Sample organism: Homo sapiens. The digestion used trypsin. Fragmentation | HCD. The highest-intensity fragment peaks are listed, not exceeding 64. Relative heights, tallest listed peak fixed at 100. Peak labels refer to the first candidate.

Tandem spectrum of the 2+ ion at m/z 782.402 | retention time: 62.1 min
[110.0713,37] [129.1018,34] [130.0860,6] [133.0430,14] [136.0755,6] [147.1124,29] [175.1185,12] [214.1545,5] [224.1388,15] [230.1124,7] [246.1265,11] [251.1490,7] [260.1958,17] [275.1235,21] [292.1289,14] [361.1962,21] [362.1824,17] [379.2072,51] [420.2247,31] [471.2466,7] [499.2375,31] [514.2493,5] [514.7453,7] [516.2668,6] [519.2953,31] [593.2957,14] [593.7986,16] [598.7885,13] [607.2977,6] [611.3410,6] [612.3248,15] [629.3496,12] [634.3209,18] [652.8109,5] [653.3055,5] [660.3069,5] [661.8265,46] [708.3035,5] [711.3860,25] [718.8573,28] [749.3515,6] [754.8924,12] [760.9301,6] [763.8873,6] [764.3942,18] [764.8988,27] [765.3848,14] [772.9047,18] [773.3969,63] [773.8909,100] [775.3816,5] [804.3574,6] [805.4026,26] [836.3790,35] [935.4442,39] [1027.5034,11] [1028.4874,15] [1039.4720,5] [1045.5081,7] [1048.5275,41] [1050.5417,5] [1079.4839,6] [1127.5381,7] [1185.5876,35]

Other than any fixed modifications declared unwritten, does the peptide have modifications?
Yes, modified as follows: carbamidomethylation on C11.

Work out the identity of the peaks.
{"110.0713": "Imm-H", "129.1018": "y1-H2O", "130.0860": "y1-NH3", "133.0430": "Imm-C(cam)", "147.1124": "y1", "214.1545": "a2", "224.1388": "b2-H2O", "251.1490": "int(LH)", "260.1958": "y2", "275.1235": "int(HH)", "361.1962": "b3-H2O", "362.1824": "b3-NH3", "379.2072": "b3", "420.2247": "y3", "499.2375": "b4-NH3", "514.2493": "b9-H2O^2", "514.7453": "b9-NH3^2", "516.2668": "b4", "519.2953": "y4", "593.2957": "y10^2", "593.7986": "y10^2 isotope", "611.3410": "b5-H2O", "612.3248": "b5-NH3", "629.3496": "b5", "634.3209": "y5", "652.8109": "b11^2", "661.8265": "y11^2", "711.3860": "b6-NH3", "749.3515": "y6", "773.3969": "prec-H2O^2", "773.8909": "prec-NH3^2", "836.3790": "y7", "935.4442": "y8", "1027.5034": "b9-H2O", "1028.4874": "b9-NH3", "1045.5081": "b9", "1048.5275": "y9", "1127.5381": "b10-NH3", "1185.5876": "y10"}

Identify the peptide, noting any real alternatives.
QLHHLVSDDVC[Carbamidomethyl]LK - secure